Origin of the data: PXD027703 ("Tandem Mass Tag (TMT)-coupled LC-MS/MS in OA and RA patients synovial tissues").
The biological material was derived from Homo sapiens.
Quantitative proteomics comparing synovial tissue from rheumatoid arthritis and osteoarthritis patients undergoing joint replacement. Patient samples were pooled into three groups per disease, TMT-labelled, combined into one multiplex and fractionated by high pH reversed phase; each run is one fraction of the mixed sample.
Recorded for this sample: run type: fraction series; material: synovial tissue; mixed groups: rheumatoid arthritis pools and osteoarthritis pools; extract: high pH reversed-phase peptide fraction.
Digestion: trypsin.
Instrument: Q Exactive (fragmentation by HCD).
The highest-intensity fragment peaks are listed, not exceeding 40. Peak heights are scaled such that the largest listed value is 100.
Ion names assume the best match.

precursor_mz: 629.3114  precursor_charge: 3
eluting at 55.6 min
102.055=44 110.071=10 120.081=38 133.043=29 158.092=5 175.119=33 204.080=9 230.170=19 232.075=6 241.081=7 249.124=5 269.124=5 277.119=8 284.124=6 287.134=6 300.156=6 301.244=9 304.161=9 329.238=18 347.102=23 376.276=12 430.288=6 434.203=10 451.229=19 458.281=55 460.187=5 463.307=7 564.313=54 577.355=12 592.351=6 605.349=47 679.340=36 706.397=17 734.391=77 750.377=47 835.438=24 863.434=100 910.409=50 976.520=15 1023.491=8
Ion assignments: 175.119 is y1, 304.161 is y2, 451.229 is y3, 564.313 is y4, 679.340 is y5, 750.377 is y6, 910.409 is y7, 1023.491 is y8, 329.238 is b1, 458.281 is b2, 605.349 is b3, 734.391 is b4, 863.434 is b5, 976.520 is b6, 158.092 is y1-NH3, 287.134 is y2-NH3, 434.203 is y3-NH3, 301.244 is a1, 430.288 is a2, 577.355 is a3, 706.397 is a4, 835.438 is a5, 204.080 is internal C[Carbamidomethyl]A-CO, 232.075 is internal C[Carbamidomethyl]A, 249.124 is internal EF-CO, 277.119 is internal EF, 300.156 is internal ADL, 347.102 is internal C[Carbamidomethyl]AD, 460.187 is internal LC[Carbamidomethyl]AD, 102.055 is imm E, 120.081 is imm F, 133.043 is imm C(cam), 230.170 is tag ion
Candidate: [TMT6plex]-VEFEELC[Carbamidomethyl]ADLFER, very high
Theoretical neutral mass: 1884.9131 Da
Share of listed intensity explained: 94%
Neutral mass: 1884.912 Da